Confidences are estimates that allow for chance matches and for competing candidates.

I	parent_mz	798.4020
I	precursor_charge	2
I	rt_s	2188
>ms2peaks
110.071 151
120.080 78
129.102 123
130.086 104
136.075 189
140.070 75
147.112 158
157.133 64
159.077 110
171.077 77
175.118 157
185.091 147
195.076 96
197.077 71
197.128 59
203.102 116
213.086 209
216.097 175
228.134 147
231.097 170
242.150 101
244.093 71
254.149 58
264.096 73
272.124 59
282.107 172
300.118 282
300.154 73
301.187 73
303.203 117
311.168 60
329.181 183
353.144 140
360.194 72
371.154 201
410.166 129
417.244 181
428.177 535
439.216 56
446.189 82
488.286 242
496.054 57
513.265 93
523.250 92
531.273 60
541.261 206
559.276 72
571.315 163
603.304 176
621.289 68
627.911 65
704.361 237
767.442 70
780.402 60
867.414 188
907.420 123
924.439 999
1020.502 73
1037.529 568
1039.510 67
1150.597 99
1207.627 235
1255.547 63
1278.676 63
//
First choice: ETSAGLLGYTDANGVK
Posterior probability: 50%
Also possible: ETSAGLIGYTDANGVK, 50%
Peak labels (best match): 924.439 y9, 1037.529 y10, 428.177 b5-18, 300.118 b3-18, 488.286 y5, 704.361 y7, 1207.627 y12, 213.086 b2-18, 541.261 b6-18, 371.154 b4-18, 136.075 imm(Y), 867.414 y8, 329.181 SAGL internal, 417.244 y4, 603.304 y6, 216.097 SAG internal, 231.097 b2, 147.112 y1, 129.102 y1-18, 907.420 y9-17, 303.203 y3, 203.102 a2, 159.077 SA internal, 130.086 y1-17, 242.150 AGL internal, 1150.597 y11, 446.189 b5, 1020.502 y10-17, 559.276 b6, 1278.676 y13, 531.273 a6

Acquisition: Protease for the digest: trypsin. Note that the data were acquired on Q Exactive with HCD fragmentation.